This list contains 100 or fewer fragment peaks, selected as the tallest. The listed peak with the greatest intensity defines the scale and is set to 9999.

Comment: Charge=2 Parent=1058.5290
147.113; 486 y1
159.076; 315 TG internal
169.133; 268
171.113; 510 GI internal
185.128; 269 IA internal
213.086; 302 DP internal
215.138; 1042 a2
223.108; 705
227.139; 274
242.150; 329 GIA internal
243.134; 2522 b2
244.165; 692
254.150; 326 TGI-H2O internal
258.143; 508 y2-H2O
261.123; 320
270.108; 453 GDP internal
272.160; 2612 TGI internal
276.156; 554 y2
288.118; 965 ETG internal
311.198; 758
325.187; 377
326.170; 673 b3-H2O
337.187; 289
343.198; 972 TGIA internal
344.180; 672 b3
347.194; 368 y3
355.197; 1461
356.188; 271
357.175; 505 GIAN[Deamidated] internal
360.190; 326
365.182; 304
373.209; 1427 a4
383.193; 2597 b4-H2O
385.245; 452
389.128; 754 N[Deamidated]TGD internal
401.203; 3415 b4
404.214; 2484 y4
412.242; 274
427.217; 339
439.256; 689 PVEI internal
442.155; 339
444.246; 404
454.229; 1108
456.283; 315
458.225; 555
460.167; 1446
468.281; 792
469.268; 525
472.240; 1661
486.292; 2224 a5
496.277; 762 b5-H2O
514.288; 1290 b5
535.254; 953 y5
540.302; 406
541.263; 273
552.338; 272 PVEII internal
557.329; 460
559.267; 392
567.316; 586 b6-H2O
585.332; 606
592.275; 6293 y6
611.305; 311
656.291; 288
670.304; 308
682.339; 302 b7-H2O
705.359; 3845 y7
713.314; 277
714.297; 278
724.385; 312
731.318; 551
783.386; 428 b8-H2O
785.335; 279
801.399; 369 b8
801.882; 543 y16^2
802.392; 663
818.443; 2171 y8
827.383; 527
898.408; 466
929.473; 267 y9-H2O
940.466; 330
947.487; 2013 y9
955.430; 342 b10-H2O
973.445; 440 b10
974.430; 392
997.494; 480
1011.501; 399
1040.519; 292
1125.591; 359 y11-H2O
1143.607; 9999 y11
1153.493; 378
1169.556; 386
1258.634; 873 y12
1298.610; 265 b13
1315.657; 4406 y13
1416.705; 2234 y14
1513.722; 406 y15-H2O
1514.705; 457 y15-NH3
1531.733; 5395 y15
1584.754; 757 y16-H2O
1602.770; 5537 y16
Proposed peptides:
#1 IETGIAN[Deamidated]TGDPVEIIGMGAEK 0.99
Formula: C90H150N22O34S
Calculated monoisotopic mass: 2115.0406 Da
Bond coverage: 18 of 20
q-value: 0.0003
Protein: Elongation factor Tu (tuf, A0A1H4J9K4)
Protein positions: 232-252
Precursor neutral mass: 2115.043 Da

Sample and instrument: Organism: Maribacter sp. MAR_2009_72. Sample details: strain: MAR_2009_72 (DSM 29384); material: cells; medium: HaHa_100V with 0.3 g/L casamino acids; treatment: galactose; dose: 2 g/L; time: harvest at OD600 0.25. Peptides were generated by digestion with trypsin. The spectra come from Q Exactive HF, and fragmentation was by HCD.